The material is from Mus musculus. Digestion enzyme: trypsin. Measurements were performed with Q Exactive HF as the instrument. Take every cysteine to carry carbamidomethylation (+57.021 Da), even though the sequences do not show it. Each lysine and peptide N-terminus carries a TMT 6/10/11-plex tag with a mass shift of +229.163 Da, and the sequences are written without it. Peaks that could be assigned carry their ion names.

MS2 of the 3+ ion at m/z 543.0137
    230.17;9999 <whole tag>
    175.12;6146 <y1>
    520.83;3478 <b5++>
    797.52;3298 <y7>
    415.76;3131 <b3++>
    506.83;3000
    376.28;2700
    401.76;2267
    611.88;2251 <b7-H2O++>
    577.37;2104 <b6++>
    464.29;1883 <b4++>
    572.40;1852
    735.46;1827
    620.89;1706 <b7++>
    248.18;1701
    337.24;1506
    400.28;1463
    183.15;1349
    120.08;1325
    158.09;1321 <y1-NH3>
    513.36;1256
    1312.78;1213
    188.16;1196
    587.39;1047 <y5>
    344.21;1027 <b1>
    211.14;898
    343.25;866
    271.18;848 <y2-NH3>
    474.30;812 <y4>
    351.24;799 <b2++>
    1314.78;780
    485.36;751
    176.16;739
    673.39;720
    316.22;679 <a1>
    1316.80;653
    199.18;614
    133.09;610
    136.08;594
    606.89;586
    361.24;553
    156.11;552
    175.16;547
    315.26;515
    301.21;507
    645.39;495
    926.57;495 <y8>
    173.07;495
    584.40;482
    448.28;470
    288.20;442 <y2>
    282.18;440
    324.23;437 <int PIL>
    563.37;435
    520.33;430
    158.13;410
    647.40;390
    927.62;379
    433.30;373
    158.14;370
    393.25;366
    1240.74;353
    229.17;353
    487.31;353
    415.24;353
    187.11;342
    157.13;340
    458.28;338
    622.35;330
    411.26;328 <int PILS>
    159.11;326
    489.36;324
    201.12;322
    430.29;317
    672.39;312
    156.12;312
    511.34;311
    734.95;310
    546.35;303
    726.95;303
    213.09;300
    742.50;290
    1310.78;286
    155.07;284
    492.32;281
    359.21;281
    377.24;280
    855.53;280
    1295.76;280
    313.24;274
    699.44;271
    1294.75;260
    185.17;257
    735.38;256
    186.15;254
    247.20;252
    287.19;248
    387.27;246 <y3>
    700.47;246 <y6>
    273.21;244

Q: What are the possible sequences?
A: NKEPILSVLR (prob. 0.99)

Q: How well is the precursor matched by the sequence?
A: The error is -2.5 ppm relative to the theoretical m/z of 543.0151.

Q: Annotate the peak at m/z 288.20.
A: The identity of the m/z 288.20 peak is y2: the last 2 residues (LR), charge 1+.

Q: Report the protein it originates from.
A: Methyltransferase-like 26 (Mettl26, Q9DCS2), residues 10 to 19.

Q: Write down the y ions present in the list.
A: y1, y2, y3, y4, y5, y6, y7 and y8.